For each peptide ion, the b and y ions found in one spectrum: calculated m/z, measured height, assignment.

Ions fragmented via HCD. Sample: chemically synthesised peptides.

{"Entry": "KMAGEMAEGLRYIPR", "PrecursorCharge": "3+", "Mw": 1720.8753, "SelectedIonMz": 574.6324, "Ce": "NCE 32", "m_z": [175.119, 260.143, 272.172, 331.180, 437.767, 537.806, 548.319, 603.327, 667.848, 696.359, 731.877, 797.397], "intensity": [2, 3, 3, 1, 10, 2, 2, 8, 3, 25, 100, 84], "ion": ["y1", "b2", "y2", "b3", "y7++", "y9++", "y4", "y10++", "y11++", "y12++", "y13++", "y14++"]}

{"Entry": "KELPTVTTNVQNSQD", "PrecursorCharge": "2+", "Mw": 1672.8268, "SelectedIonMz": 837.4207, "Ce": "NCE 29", "m_z": [134.045, 258.145, 262.103, 349.135, 371.229, 385.226, 463.178, 468.282, 492.772, 542.306, 569.329, 591.237, 606.335, 663.357, 668.398, 690.305, 706.873, 769.445, 770.902, 804.348, 870.493, 905.396, 984.536, 1006.444, 1083.604, 1105.512, 1211.663, 1303.612, 1325.706, 1412.738], "intensity": [4, 12, 56, 35, 98, 2, 23, 4, 5, 13, 20, 30, 5, 10, 100, 8, 17, 33, 2, 4, 16, 4, 26, 7, 48, 1, 35, 7, 14, 5], "ion": ["y1", "b2", "y2", "y3", "b3", "b7++", "y4", "b4", "b9++", "b10++", "b5", "y5", "b11++", "b12++", "b6", "y6", "b13++", "b7", "b14++", "y7", "b8", "y8", "b9", "y9", "b10", "y10", "b11", "y12", "b12", "b13"]}

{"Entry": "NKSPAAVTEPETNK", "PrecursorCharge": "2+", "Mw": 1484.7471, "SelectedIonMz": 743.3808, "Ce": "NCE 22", "m_z": [243.145, 261.156, 330.177, 362.203, 427.230, 498.267, 569.304, 578.796, 588.299, 613.307, 622.312, 668.373, 686.359, 717.341, 769.420, 818.389, 898.463, 917.457, 988.495, 1059.532, 1124.558, 1156.584, 1225.606, 1243.616], "intensity": [63, 2, 71, 7, 1, 4, 9, 7, 31, 1, 12, 15, 8, 7, 5, 21, 20, 14, 7, 1, 3, 100, 5, 63], "ion": ["b2", "y2", "b3", "y3", "b4", "b5", "b6", "y11++", "y5", "b12++", "y12++", "b7", "y13++", "y6", "b8", "y7", "b9", "y8", "y9", "y10", "b11", "y11", "b12", "y12"]}

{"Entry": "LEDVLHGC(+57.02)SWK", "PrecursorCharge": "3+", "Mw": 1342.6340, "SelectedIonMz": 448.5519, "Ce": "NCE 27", "m_z": [147.113, 243.134, 333.192, 358.161, 387.671, 420.224, 444.213, 457.229, 493.747, 551.261, 580.255, 615.782, 637.276, 774.335, 887.419], "intensity": [9, 18, 4, 3, 25, 3, 24, 2, 14, 100, 3, 96, 36, 34, 13], "ion": ["y1", "b2", "y2", "b3", "y6++", "y3", "y7++", "b4", "y8++", "y9++", "y4", "y10++", "y5", "y6", "y7"]}

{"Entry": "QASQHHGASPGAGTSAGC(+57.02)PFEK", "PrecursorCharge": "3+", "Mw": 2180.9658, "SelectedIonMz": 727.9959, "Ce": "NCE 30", "m_z": [147.113, 200.103, 276.155, 409.189, 423.224, 448.203, 452.705, 501.231, 520.277, 529.742, 552.253, 565.260, 593.771, 639.793, 644.295, 680.307, 683.309, 689.311, 737.329, 751.840, 808.366, 815.868, 817.370, 831.856, 884.397, 895.398, 904.402, 991.942, 996.445, 1027.461, 1053.467, 1124.504, 1181.526, 1278.578, 1365.610], "intensity": [12, 14, 16, 2, 3, 3, 22, 3, 100, 22, 4, 26, 12, 81, 14, 13, 5, 5, 80, 4, 69, 12, 16, 7, 9, 92, 21, 17, 33, 5, 78, 13, 25, 23, 3], "ion": ["y1", "b2", "y2", "b8++", "y3", "y8++", "b9++", "b10++", "y4", "b11++", "b5", "b12++", "b13++", "y13++", "b14++", "y5", "y14++", "b6", "y6", "b17++", "y7", "y17++", "b8", "b18++", "y18++", "y8", "b9", "y20++", "y9", "y21++", "y10", "y11", "y12", "y13", "y14"]}

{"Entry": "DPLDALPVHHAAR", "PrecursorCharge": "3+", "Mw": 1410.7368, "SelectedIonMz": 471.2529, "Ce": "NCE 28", "m_z": [175.119, 213.087, 227.630, 246.156, 296.159, 317.193, 326.171, 345.693, 394.220, 441.198, 450.762, 454.252, 486.280, 512.235, 543.794, 591.311, 600.336, 625.319, 690.379, 787.432], "intensity": [5, 25, 6, 1, 18, 5, 15, 1, 100, 12, 22, 21, 25, 7, 95, 18, 43, 4, 4, 50], "ion": ["y1", "b2", "y4++", "y2", "y5++", "y3", "b3", "y6++", "y7++", "b4", "y8++", "y4", "y9++", "b5", "y10++", "y5", "y11++", "b6", "y6", "y7"]}

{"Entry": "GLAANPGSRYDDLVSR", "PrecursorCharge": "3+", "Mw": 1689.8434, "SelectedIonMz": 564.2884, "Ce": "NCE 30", "m_z": [171.113, 175.119, 242.150, 313.187, 361.219, 427.230, 474.303, 555.781, 584.291, 589.330, 632.818, 689.839, 725.358, 760.876, 867.421], "intensity": [24, 3, 16, 3, 1, 1, 10, 2, 5, 5, 79, 35, 45, 100, 1], "ion": ["b2", "y1", "b3", "b4", "y3", "b5", "y4", "y9++", "y10++", "y5", "y11++", "y12++", "y13++", "y14++", "y7"]}

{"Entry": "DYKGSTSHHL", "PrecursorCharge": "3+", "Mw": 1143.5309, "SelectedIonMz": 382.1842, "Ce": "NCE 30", "m_z": [132.102, 247.130, 269.161, 297.653, 369.680, 406.220, 433.728, 464.214, 493.252, 594.299, 738.353, 876.385], "intensity": [28, 20, 100, 13, 27, 39, 43, 13, 44, 13, 37, 18], "ion": ["y1", "y4++", "y2", "y5++", "y7++", "y3", "y8++", "b4", "y4", "y5", "y7", "b8"]}

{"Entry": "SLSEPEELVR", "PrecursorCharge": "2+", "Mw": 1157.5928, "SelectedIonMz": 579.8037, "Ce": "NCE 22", "m_z": [175.119, 201.123, 274.187, 288.155, 371.708, 387.271, 417.198, 436.230, 479.746, 516.314, 536.288, 645.357, 742.409, 871.452, 958.484], "intensity": [4, 57, 3, 13, 33, 2, 19, 2, 16, 2, 3, 2, 100, 12, 73], "ion": ["y1", "b2", "y2", "b3", "y6++", "y3", "b4", "y7++", "y8++", "y4", "y9++", "y5", "y6", "y7", "y8"]}

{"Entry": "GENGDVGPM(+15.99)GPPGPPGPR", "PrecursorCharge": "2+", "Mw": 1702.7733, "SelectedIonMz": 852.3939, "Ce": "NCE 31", "m_z": [175.119, 187.071, 272.172, 301.114, 329.193, 358.136, 426.246, 473.163, 523.299, 538.271, 566.782, 572.231, 580.320, 616.316, 629.253, 677.373, 774.426, 831.447, 978.483, 1075.535, 1132.557, 1231.625, 1346.652, 1403.674], "intensity": [2, 6, 5, 6, 3, 4, 8, 11, 18, 39, 37, 8, 11, 9, 6, 22, 50, 68, 8, 43, 100, 14, 2, 4], "ion": ["y1", "b2", "y2", "b3", "y3", "b4", "y4", "b5", "y5", "y11++", "y12++", "b6", "y6", "y13++", "b7", "y7", "y8", "y9", "y10", "y11", "y12", "y13", "y14", "y15"]}

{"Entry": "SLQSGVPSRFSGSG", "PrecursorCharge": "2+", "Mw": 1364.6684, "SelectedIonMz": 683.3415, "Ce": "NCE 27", "m_z": [163.071, 201.123, 220.093, 329.182, 397.693, 416.214, 473.235, 572.304, 583.283, 645.826, 794.379, 893.448, 950.469, 1037.501, 1165.560], "intensity": [2, 12, 2, 8, 2, 3, 6, 9, 5, 5, 100, 7, 14, 29, 4], "ion": ["y2", "b2", "y3", "b3", "y8++", "b4", "b5", "b6", "y12++", "b13++", "y8", "y9", "y10", "y11", "y12"]}

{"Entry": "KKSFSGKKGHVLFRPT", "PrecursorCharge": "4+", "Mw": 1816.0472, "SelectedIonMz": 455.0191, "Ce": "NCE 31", "m_z": [120.066, 129.102, 217.118, 257.197, 317.190, 362.545, 366.724, 373.219, 395.568, 413.916, 433.263, 435.253, 442.926, 463.764, 491.949, 520.288, 520.960, 527.811, 534.319, 543.314, 563.658, 591.859, 592.849, 620.370, 633.372, 663.886, 732.440, 737.420, 780.936, 926.521], "intensity": [4, 100, 6, 2, 2, 3, 1, 3, 8, 1, 3, 3, 2, 2, 2, 35, 12, 6, 2, 14, 23, 2, 3, 5, 31, 7, 5, 3, 6, 2], "ion": ["y1", "b2++", "y2", "b2", "y5++", "b10+++", "y6++", "y3", "b11+++", "y11+++", "b12+++", "y7++", "y12+++", "y8++", "y13+++", "y4", "y14+++", "y9++", "b14+++", "b10++", "y15+++", "y10++", "b11++", "y11++", "y5", "y12++", "y6", "y13++", "y14++", "y8"]}